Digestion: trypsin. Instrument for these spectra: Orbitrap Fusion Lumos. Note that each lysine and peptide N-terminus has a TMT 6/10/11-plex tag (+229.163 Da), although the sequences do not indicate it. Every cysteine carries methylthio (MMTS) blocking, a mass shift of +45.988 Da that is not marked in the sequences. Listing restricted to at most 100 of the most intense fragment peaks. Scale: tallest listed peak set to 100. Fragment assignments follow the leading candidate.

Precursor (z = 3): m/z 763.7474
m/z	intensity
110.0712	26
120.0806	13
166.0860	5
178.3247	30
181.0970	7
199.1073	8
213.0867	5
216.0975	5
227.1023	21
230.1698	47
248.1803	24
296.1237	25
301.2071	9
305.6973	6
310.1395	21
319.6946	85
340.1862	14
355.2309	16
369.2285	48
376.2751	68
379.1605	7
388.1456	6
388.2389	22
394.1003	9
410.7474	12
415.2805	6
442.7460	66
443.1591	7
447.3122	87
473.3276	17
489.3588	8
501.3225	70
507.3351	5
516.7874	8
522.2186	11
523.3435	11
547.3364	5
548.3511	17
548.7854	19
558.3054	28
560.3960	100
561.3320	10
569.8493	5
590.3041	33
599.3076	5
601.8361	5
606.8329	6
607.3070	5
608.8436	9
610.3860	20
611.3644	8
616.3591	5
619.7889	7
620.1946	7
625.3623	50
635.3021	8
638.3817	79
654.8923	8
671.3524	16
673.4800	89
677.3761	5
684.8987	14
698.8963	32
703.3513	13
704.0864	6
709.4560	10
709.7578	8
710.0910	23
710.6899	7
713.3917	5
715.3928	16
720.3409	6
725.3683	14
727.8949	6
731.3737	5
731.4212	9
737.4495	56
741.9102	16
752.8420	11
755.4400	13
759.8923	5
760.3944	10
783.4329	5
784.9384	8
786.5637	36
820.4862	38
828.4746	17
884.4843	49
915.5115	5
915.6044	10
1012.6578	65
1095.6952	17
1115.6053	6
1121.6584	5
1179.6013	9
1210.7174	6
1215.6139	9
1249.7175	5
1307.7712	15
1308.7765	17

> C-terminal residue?
Lysine (K)

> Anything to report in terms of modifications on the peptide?
Yes, the peptide has oxidation on M6 and phosphorylation on T9.

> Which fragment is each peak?
376.28: y1, 447.31: y2, 560.40: y3, 673.48: y4, 786.56: y5, 915.60: y6, 1012.66: y7, 301.21: b1, 388.24: b2, 501.32: b3, 638.38: b4, 319.69: b4++, 737.45: b5, 369.23: b5++, 884.48: b6, 442.75: b6++, 548.79: b8++, 1095.70: y8-H3PO4, 548.35: y8-H3PO4++, 1210.72: y9-H3PO4, 1307.77: y10-H3PO4, 820.49: b6-CH4SO, 1179.60: b9-H3PO4, 590.30: b9-H3PO4++, 703.35: b11-H3PO4++, 759.89: b12-H3PO4++, 473.33: a3, 610.39: a4, 709.46: a5, 199.11: internal PE-CO, 213.09: internal PD, 227.10: internal PE, 340.19: internal PEI, 394.10: internal PDT[Phospho], 620.19: internal PDT[Phospho]PE, 110.07: imm H, 230.17: whole tag, 1308.78: y10-H3PO4 13C

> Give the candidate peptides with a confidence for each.
ASIHVM[Oxidation]PDT[Phospho]PEILLAK
ID confidence: almost certain, 99%

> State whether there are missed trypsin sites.
The peptide contains none.

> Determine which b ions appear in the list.
b1, b2, b3, b4, b5, b6 and b8.